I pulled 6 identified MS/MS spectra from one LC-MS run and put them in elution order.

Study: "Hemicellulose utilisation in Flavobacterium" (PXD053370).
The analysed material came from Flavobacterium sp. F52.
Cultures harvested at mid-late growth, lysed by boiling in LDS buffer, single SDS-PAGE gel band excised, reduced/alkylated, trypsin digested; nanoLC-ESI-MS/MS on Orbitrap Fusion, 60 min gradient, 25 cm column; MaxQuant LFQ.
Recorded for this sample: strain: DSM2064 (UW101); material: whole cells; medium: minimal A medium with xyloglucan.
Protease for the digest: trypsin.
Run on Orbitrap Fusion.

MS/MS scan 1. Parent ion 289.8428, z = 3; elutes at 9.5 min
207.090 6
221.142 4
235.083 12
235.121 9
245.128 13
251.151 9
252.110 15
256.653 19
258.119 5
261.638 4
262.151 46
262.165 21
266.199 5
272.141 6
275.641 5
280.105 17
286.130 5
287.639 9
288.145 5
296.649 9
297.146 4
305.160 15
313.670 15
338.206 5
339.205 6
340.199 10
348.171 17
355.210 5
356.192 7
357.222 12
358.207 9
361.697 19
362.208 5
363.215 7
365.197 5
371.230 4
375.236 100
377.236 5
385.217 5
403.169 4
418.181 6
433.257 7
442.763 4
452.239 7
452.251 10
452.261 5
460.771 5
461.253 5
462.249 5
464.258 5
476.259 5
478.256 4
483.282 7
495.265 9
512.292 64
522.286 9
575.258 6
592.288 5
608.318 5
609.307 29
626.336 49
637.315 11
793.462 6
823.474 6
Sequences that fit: {"KINHLSR": "98%"}
Matched intensity: 59% | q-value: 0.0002
Assigned peaks:
207.090 6 none
221.142 4 none
235.083 12 none
235.121 9 none
245.128 13 y2-17
251.151 9 int(HL)
252.110 15 int(NH)
256.653 19 y4^2
258.119 5 none
261.638 4 none
262.151 46 y2
262.165 21 none
266.199 5 none
272.141 6 none
275.641 5 none
280.105 17 none
286.130 5 none
287.639 9 none
288.145 5 none
296.649 9 none
297.146 4 none
305.160 15 y5-17^2
313.670 15 y5^2
338.206 5 b6-18^2
339.205 6 b3-17
340.199 10 none
348.171 17 none
355.210 5 none
356.192 7 none
357.222 12 y3-18
358.207 9 y3-17
361.697 19 y6-17^2
362.208 5 none
363.215 7 none
365.197 5 none
371.230 4 none
375.236 100 y3
377.236 5 none
385.217 5 none
403.169 4 none
418.181 6 none
433.257 7 none
442.763 4 none
452.239 7 none
452.251 10 none
452.261 5 none
460.771 5 none
461.253 5 none
462.249 5 none
464.258 5 none
476.259 5 b4-17
478.256 4 none
483.282 7 none
495.265 9 y4-17
512.292 64 y4
522.286 9 none
575.258 6 none
592.288 5 none
608.318 5 y5-18
609.307 29 y5-17
626.336 49 y5
637.315 11 none
793.462 6 none
823.474 6 none

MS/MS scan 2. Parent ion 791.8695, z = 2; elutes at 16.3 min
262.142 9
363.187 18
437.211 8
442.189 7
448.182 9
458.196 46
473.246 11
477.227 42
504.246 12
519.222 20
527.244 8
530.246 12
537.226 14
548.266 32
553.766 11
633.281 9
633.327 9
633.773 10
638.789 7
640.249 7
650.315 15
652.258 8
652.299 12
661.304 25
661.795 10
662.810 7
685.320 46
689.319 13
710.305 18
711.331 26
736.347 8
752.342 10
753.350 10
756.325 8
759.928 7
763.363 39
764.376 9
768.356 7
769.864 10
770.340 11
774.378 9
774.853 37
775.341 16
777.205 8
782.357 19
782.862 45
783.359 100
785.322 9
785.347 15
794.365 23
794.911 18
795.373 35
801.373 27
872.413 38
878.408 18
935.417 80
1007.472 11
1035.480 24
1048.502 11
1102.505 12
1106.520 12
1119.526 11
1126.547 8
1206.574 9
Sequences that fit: {"REGDITEAYANTDK": "99%"}
Matched intensity: 43% | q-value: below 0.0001
Assigned peaks:
262.142 9 y2
363.187 18 y3
437.211 8 none
442.189 7 none
448.182 9 none
458.196 46 b4
473.246 11 none
477.227 42 y4
504.246 12 none
519.222 20 none
527.244 8 none
530.246 12 none
537.226 14 none
548.266 32 y5
553.766 11 b10^2
633.281 9 none
633.327 9 none
633.773 10 none
638.789 7 none
640.249 7 none
650.315 15 none
652.258 8 none
652.299 12 b12-18^2
661.304 25 b12^2
661.795 10 none
662.810 7 none
685.320 46 none
689.319 13 none
710.305 18 b13-17^2
711.331 26 y6
736.347 8 none
752.342 10 none
753.350 10 none
756.325 8 none
759.928 7 none
763.363 39 none
764.376 9 none
768.356 7 none
769.864 10 none
770.340 11 none
774.378 9 none
774.853 37 none
775.341 16 none
777.205 8 none
782.357 19 y7
782.862 45 precursor-18^2
783.359 100 precursor-17^2
785.322 9 none
785.347 15 none
794.365 23 none
794.911 18 none
795.373 35 none
801.373 27 b7
872.413 38 b8
878.408 18 none
935.417 80 none
1007.472 11 a9
1035.480 24 b9
1048.502 11 none
1102.505 12 none
1106.520 12 b10
1119.526 11 none
1126.547 8 none
1206.574 9 none

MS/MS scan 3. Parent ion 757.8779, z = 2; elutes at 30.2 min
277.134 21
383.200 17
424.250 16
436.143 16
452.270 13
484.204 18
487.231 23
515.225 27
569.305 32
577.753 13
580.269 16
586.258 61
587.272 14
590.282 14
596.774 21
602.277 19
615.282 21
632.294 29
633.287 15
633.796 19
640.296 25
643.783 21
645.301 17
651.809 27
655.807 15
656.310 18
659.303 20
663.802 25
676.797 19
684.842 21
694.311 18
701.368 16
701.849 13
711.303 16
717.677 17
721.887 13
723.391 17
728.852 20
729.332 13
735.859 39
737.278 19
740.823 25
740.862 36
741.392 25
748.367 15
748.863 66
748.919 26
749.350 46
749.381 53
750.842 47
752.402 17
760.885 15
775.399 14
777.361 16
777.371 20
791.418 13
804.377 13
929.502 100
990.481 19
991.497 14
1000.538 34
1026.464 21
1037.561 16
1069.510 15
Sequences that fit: {"DYVHAPNLTELSR": "90%"}
Matched intensity: 22% | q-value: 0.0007
Assigned peaks:
277.134 21 none
383.200 17 none
424.250 16 none
436.143 16 none
452.270 13 none
484.204 18 none
487.231 23 a4
515.225 27 b4
569.305 32 y10^2
577.753 13 none
580.269 16 none
586.258 61 b5
587.272 14 none
590.282 14 none
596.774 21 none
602.277 19 none
615.282 21 none
632.294 29 none
633.287 15 none
633.796 19 none
640.296 25 none
643.783 21 none
645.301 17 none
651.809 27 none
655.807 15 none
656.310 18 none
659.303 20 none
663.802 25 none
676.797 19 none
684.842 21 none
694.311 18 none
701.368 16 none
701.849 13 none
711.303 16 none
717.677 17 none
721.887 13 none
723.391 17 none
728.852 20 none
729.332 13 none
735.859 39 none
737.278 19 none
740.823 25 none
740.862 36 none
741.392 25 none
748.367 15 none
748.863 66 none
748.919 26 none
749.350 46 none
749.381 53 precursor-17^2
750.842 47 none
752.402 17 none
760.885 15 none
775.399 14 none
777.361 16 none
777.371 20 none
791.418 13 none
804.377 13 none
929.502 100 y8
990.481 19 none
991.497 14 none
1000.538 34 y9
1026.464 21 none
1037.561 16 none
1069.510 15 none

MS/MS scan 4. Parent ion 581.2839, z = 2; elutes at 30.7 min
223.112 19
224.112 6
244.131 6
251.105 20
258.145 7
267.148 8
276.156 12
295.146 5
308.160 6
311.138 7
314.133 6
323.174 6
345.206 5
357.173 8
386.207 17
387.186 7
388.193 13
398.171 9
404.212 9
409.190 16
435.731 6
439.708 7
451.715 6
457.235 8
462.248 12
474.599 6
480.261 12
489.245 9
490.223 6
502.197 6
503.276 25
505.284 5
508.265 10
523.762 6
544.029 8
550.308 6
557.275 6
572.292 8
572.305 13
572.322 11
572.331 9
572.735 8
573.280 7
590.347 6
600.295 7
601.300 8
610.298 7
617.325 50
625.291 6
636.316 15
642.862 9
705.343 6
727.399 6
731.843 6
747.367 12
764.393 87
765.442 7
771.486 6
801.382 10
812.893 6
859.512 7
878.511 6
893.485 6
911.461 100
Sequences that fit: {"SYFFNVQEK": "99%"}
Matched intensity: 56% | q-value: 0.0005
Assigned peaks:
223.112 19 a2
224.112 6 none
244.131 6 none
251.105 20 b2
258.145 7 y2-18
267.148 8 int(FF-28)
276.156 12 y2
295.146 5 int(FF)
308.160 6 none
311.138 7 int(YF)
314.133 6 none
323.174 6 none
345.206 5 none
357.173 8 none
386.207 17 y3-18
387.186 7 y3-17
388.193 13 none
398.171 9 b3
404.212 9 y3
409.190 16 int(FFN)
435.731 6 none
439.708 7 none
451.715 6 none
457.235 8 none
462.248 12 none
474.599 6 none
480.261 12 none
489.245 9 int(FNVQ)
490.223 6 none
502.197 6 none
503.276 25 y4
505.284 5 none
508.265 10 none
523.762 6 none
544.029 8 none
550.308 6 none
557.275 6 none
572.292 8 none
572.305 13 none
572.322 11 none
572.331 9 none
572.735 8 none
573.280 7 none
590.347 6 none
600.295 7 y5-17
601.300 8 none
610.298 7 none
617.325 50 y5
625.291 6 none
636.316 15 none
642.862 9 none
705.343 6 none
727.399 6 none
731.843 6 none
747.367 12 y6-17
764.393 87 y6
765.442 7 none
771.486 6 none
801.382 10 none
812.893 6 none
859.512 7 none
878.511 6 none
893.485 6 none
911.461 100 y7

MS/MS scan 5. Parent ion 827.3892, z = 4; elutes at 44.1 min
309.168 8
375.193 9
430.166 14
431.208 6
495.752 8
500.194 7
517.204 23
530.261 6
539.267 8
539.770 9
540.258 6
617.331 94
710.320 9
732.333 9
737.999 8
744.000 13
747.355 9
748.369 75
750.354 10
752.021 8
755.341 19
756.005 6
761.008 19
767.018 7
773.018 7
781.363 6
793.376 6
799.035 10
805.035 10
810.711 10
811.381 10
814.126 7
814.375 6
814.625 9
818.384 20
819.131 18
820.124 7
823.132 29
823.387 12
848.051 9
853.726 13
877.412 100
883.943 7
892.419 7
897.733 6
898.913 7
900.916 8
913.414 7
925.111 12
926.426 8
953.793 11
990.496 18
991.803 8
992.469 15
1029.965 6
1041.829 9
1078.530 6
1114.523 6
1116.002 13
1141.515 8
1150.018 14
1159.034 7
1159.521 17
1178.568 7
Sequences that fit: {"EGFNSEEASEVIHKEIEEATSLEMPMLEK": "90%"}
Matched intensity: 58% | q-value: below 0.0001
Assigned peaks:
309.168 8 y5^2
375.193 9 none
430.166 14 b4-18
431.208 6 int(TSLE)
495.752 8 y8^2
500.194 7 none
517.204 23 b5-18
530.261 6 y9-18^2
539.267 8 y9^2
539.770 9 y9^2 isotope
540.258 6 none
617.331 94 y5
710.320 9 b19^3
732.333 9 none
737.999 8 none
744.000 13 b20^3
747.355 9 none
748.369 75 y6
750.354 10 none
752.021 8 none
755.341 19 none
756.005 6 none
761.008 19 none
767.018 7 none
773.018 7 b21^3
781.363 6 none
793.376 6 none
799.035 10 none
805.035 10 none
810.711 10 b22^3
811.381 10 none
814.126 7 none
814.375 6 none
814.625 9 none
818.384 20 none
819.131 18 none
820.124 7 none
823.132 29 precursor-17^4
823.387 12 precursor-17^4 isotope
848.051 9 none
853.726 13 b23^3
877.412 100 y7
883.943 7 none
892.419 7 none
897.733 6 none
898.913 7 none
900.916 8 none
913.414 7 none
925.111 12 none
926.426 8 none
953.793 11 y25^3
990.496 18 y8
991.803 8 y26^3
992.469 15 none
1029.965 6 none
1041.829 9 none
1078.530 6 none
1114.523 6 none
1116.002 13 none
1141.515 8 none
1150.018 14 b21-18^2
1159.034 7 b21^2
1159.521 17 none
1178.568 7 y10

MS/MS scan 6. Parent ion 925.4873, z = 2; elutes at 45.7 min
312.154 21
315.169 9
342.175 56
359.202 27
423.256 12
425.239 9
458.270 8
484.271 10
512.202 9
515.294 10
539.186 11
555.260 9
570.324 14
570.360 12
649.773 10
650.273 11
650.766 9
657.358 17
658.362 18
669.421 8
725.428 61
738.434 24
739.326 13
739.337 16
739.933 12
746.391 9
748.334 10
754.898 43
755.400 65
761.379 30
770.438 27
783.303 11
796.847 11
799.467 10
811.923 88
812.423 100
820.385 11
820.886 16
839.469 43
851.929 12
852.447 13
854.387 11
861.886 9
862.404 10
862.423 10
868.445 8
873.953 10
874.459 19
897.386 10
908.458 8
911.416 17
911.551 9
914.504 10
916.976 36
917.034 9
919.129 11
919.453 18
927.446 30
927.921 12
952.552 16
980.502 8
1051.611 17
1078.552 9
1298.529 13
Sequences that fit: {"NINPDNADLILSFLYK": "90%"}
Matched intensity: 39% | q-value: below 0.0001
Assigned peaks:
312.154 21 none
315.169 9 none
342.175 56 b3
359.202 27 none
423.256 12 y3
425.239 9 none
458.270 8 none
484.271 10 none
512.202 9 none
515.294 10 none
539.186 11 none
555.260 9 none
570.324 14 y4
570.360 12 none
649.773 10 none
650.273 11 none
650.766 9 none
657.358 17 y5
658.362 18 none
669.421 8 none
725.428 61 none
738.434 24 none
739.326 13 none
739.337 16 b7
739.933 12 none
746.391 9 y13-17^2
748.334 10 none
754.898 43 y13^2
755.400 65 y13^2 isotope
761.379 30 none
770.438 27 y6
783.303 11 none
796.847 11 none
799.467 10 none
811.923 88 y14^2
812.423 100 y14^2 isotope
820.385 11 none
820.886 16 none
839.469 43 none
851.929 12 none
852.447 13 none
854.387 11 none
861.886 9 none
862.404 10 none
862.423 10 none
868.445 8 none
873.953 10 none
874.459 19 none
897.386 10 none
908.458 8 none
911.416 17 none
911.551 9 none
914.504 10 none
916.976 36 precursor-17^2
917.034 9 none
919.129 11 none
919.453 18 none
927.446 30 none
927.921 12 none
952.552 16 none
980.502 8 none
1051.611 17 none
1078.552 9 none
1298.529 13 none
Likely interfering peptide: IAEGILQTLIEVGPGIVK [z=2] - 484.271 b5, 570.360 y6, 669.421 y7, 911.551 y9